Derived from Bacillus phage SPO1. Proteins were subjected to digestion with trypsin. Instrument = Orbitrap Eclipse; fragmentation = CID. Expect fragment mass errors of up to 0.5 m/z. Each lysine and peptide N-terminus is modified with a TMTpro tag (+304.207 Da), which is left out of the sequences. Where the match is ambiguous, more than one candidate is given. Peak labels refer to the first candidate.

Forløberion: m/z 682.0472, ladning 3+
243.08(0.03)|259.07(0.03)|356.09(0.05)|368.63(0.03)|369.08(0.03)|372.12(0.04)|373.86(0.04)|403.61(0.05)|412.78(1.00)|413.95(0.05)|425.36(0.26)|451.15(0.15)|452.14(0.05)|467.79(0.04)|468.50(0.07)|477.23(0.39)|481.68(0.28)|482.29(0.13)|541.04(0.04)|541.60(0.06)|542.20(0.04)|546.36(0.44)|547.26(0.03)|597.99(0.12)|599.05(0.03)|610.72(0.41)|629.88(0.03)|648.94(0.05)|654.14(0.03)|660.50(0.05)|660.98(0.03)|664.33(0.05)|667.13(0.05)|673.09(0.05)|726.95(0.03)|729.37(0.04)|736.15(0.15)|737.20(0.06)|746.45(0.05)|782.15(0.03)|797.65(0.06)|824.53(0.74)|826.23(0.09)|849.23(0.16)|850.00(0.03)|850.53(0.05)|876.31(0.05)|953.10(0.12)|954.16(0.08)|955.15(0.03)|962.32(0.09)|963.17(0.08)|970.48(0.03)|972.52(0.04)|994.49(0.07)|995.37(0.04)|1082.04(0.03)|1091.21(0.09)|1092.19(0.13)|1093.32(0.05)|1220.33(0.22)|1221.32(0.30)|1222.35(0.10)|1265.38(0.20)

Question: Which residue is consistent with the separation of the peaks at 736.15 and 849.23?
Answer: Taking the difference yields 113.08, in agreement with leucine or isoleucine (L/I), residue mass 113.08.

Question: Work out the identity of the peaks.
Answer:
| m/z | ion |
|---|---|
| 451.15 | y1 |
| 824.53 | y4 |
| 412.78 | y4++ |
| 953.10 | y5 |
| 477.23 | y5++ |
| 541.60 | y6++ |
| 736.15 | b4 |
| 849.23 | b5 |
| 962.32 | b6 |
| 481.68 | b6++ |
| 1091.21 | b7 |
| 546.36 | b7++ |
| 1220.33 | b8 |
| 610.72 | b8++ |
| 597.99 | y2 or y7++ |
| 452.14 | y1 isotope |
| 737.20 | b4 isotope |
| 954.16 | y5 isotope |

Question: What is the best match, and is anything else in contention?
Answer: NFAVLLEEPEM[+15.9949]K
Confidence: 99%

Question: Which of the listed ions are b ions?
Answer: b4, b5, b6, b7 and b8.

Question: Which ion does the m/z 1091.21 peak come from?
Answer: m/z 1091.21: b7, the first 7 residues (NFAVLLE), charge 1+.

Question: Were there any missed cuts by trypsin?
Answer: Zero missed sites.